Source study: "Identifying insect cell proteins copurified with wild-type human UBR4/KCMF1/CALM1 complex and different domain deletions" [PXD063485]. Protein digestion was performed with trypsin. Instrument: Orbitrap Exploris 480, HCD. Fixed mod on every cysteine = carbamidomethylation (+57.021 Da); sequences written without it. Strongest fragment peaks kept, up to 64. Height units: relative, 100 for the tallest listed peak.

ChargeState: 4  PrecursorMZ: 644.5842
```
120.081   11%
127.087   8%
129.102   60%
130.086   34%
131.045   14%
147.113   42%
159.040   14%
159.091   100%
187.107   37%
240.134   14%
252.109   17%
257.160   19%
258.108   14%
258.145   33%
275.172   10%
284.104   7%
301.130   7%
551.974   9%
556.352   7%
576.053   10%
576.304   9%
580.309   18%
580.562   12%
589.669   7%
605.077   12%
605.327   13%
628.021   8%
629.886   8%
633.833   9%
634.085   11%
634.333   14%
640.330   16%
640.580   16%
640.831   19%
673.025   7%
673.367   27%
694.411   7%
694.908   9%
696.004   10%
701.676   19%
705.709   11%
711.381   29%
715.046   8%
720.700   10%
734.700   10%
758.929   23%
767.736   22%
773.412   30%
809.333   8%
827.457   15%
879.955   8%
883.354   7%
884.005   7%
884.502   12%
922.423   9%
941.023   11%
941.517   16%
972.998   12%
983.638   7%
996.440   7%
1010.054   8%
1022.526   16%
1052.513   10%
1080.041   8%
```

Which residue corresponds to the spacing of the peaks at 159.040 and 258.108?
Difference 99.068, in line with valine (V) (residue mass 99.068).

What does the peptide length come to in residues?
Residue count: 20.

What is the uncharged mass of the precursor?
2574.308 Da. Working: subtract the proton mass 1.00728 from the m/z, then multiply by 4.

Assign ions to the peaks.
Imm-F at 120.081, y1-H2O at 129.102, y1-NH3 at 130.086, a1 at 131.045, y1 at 147.113, b1 at 159.040, Imm-W at 159.091, internal NH at 252.109, y2-H2O at 257.160, b2 at 258.108, y2-NH3 at 258.145, y2 at 275.172, internal WN at 301.130, y13^3+ at 551.974, y9^2+ at 556.352, y18^4+ at 580.309, y18^4+ iso1 at 580.562, y14^3+ at 589.669, y19^4+ at 605.077, y19^4+ iso1 at 605.327, y10^2+ at 629.886, parent-NH3^4+ at 640.330, parent-NH3^4+ iso1 at 640.580, parent-NH3^4+ iso2 at 640.831, y16^3+ at 673.367, y11^2+ at 694.411, y11^2+ iso1 at 694.908, b16^3+ at 701.676, y17^3+ at 711.381, b17^3+ at 734.700, y12^2+ at 758.929, y18^3+ at 773.412, b6 at 809.333, y13^2+ at 827.457, y14^2+ at 884.005, y14^2+ iso1 at 884.502, b7 at 922.423, y15^2+ at 941.023, y15^2+ iso1 at 941.517, y8 at 983.638

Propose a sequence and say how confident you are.
(carb)-DVWNHNLHEEFQIIRQVVQK (90%)